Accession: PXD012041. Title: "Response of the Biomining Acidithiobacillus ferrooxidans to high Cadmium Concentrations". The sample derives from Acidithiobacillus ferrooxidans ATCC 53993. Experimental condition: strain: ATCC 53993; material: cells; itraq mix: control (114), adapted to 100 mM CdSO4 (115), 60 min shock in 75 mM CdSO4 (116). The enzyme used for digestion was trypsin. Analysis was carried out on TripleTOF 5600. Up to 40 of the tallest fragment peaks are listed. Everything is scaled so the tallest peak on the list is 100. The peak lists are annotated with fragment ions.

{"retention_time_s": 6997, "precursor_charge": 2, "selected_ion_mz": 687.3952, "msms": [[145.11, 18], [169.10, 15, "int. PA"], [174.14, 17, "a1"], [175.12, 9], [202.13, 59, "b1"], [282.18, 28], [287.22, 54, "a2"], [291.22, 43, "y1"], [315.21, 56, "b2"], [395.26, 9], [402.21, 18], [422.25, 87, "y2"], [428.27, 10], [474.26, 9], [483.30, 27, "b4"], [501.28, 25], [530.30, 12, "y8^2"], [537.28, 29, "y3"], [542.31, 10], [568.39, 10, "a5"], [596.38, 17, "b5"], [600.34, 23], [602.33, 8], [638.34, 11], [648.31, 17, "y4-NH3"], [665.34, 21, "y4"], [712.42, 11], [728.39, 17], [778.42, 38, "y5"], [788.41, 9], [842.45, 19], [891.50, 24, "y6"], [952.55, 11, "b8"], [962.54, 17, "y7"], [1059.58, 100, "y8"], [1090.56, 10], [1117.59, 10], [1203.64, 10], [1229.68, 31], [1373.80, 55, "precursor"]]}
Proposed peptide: (itraq4)-GIPALLQDMK(itraq4) (confidence 0.99)
Modified residues: an iTRAQ 4-plex tag on the N-terminus and an iTRAQ 4-plex tag on K10; Molecular formula: C56[13C]6H108N14[15N]2O16S; Calculated monoisotopic mass: 1372.7992 Da; Mass error: -17.0 ppm; Intensity explained: 70%; Cleavages seen: 9 of 9; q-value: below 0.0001; Measured neutral mass: 1372.776 Da